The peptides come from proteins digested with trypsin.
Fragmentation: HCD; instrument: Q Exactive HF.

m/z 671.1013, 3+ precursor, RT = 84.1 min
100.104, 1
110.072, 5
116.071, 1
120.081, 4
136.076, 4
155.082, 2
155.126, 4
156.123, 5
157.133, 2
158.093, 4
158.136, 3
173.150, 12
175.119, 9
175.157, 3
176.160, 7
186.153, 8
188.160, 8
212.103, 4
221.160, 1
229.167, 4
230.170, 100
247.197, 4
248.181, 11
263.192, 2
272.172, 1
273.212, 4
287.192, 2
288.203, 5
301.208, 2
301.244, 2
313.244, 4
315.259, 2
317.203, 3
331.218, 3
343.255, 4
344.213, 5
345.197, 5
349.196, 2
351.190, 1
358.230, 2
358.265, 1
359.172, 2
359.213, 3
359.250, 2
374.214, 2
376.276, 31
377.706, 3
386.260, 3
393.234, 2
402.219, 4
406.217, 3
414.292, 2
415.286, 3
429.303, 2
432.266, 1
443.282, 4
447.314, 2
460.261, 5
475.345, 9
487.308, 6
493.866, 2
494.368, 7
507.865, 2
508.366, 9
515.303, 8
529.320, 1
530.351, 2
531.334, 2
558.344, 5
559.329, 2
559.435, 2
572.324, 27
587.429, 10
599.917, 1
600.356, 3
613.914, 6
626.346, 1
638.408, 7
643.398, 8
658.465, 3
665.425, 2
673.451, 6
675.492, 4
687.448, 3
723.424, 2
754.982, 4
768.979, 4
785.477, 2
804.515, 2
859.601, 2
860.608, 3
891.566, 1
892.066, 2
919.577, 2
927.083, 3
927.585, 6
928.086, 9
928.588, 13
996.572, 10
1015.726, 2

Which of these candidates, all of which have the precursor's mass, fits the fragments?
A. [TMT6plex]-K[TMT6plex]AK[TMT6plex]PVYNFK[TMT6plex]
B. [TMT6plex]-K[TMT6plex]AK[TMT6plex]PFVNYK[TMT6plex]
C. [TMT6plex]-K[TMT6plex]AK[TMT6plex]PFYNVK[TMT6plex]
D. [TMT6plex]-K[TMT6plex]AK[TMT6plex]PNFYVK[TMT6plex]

The peptide is [TMT6plex]-K[TMT6plex]AK[TMT6plex]PNFYVK[TMT6plex] (D). The matched b and y ions number 6 for A, 6 for B, 8 for C and 12 for D.

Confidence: 99%
Peak identities: 376.276 (y1) | 475.345 (y2) | 638.408 (y3) | 785.477 (y4) | 996.572 (y6) | 587.429 (b1) | 658.465 (b2) | 1015.726 (b3) | 508.366 (b3++) | 613.914 (b5++) | 687.448 (b6++) | 768.979 (b7++) | 358.265 (y1-H2O) | 359.250 (y1-NH3) | 559.435 (a1) | 665.425 (parent-NH3+++) | 359.172 (internal-PNF) | 120.081 (immonium F) | 136.076 (immonium Y) | 230.170 (whole tag)